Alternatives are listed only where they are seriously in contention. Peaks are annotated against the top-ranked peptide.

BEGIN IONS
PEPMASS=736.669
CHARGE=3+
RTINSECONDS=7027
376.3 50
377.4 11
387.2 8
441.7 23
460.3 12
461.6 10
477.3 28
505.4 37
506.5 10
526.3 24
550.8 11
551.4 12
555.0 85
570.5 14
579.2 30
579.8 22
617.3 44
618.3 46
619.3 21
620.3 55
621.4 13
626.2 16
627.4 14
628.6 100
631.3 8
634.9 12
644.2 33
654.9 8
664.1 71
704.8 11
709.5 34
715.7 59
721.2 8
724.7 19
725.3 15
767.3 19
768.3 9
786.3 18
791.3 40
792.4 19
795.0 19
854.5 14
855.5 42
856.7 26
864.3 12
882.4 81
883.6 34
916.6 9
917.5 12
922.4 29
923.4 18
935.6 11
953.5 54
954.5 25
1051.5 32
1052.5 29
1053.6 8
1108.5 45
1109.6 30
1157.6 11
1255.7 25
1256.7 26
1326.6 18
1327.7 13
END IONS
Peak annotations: 376.3 y1 +K(+229.16), 505.4 y2 +E, 620.3 y3 +D, 767.3 y4 +M(+15.99), 882.4 y5 +D, 441.7 y5++, 953.5 y6 +A, 477.3 y6++, 550.8 y7++ +F, 1157.6 y8 +G, 579.2 y8++, 644.2 y9++ +E, 709.5 y10++ +M, 460.3 b2 +(+229.16)-DD, 791.3 b5 +PSF, 922.4 b6 +M, 1051.5 b7 +E, 526.3 b7++, 1108.5 b8 +G, 555.0 b8++, 1255.7 b9 +F, 628.6 b9++, 1326.6 b10 +A, 664.1 b10++, 721.2 b11++ +D, 795.0 b12++ +M(+15.99), 654.9 b10-H2O++, 377.4 y1 isotope, 506.5 y2 isotope, 621.4 y3 isotope, 768.3 y4 isotope, 792.4 b5 isotope, 883.6 y5 isotope, 923.4 b6 isotope, 954.5 y6 isotope, 1109.6 b8 isotope, 1327.7 b10 isotope
Plausible peptides:
1) (+229.16)-DDPSFMEGFADM(+15.99)DEK(+229.16) (99%)
Elemental formula: C89[13C]8H144N18[15N]2O34S2
Calculated mass: 2206.9804 Da
Cleavages seen: 11 of 14
Neutral mass: 2206.985 Da
Residues the ladder does not order: D1-D2, P3-F5

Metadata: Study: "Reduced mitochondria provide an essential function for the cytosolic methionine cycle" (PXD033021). Species of origin: Paratrimastix pyriformis. The sample: material: cells; tmt channels: differential centrifugation subcellular fractions (LOPIT). The protein sample was treated with trypsin for digestion. Spectra were recorded on Orbitrap Fusion using CID fragmentation. MS2 resolution: low (0.5 m/z tolerance).